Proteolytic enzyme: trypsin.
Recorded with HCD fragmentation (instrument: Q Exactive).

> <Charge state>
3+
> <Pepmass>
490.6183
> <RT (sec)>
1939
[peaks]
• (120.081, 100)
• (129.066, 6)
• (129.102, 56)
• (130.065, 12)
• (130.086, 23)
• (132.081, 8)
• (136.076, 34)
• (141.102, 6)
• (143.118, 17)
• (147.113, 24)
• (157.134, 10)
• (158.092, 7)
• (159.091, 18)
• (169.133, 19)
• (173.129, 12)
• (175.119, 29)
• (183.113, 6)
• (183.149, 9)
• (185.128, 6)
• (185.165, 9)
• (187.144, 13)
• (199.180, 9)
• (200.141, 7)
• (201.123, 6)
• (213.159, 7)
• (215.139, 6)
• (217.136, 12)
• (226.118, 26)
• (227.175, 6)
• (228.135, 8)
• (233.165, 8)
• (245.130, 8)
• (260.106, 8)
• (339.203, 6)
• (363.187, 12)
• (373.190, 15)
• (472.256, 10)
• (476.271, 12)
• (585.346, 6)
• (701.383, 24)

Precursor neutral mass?
In daltons, 1468.833, from (m/z − 1.00728) × 3.

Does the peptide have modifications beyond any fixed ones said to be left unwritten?
No, none.

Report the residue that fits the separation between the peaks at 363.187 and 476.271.
The match is leucine or isoleucine (L/I): gap 113.084, residue mass 113.084.

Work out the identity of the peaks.
129.102: y1-H2O | 130.086: y1-NH3 | 147.113: y1 | 217.136: a2 | 245.130: b2 | 339.203: PQI internal | 363.187: y3 | 373.190: b3 | 472.256: b4 | 476.271: y4 | 585.346: b5 | 701.383: y6

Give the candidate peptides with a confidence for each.
LMQVLLAPQISEK (0.99)

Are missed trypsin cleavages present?
Zero missed sites.

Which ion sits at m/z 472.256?
The peak at m/z 472.256 is assigned to b4, which represents the first 4 residues (LMQV), charge 1+.

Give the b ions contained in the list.
b2, b3, b4 and b5.

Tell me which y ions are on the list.
y1, y3, y4 and y6.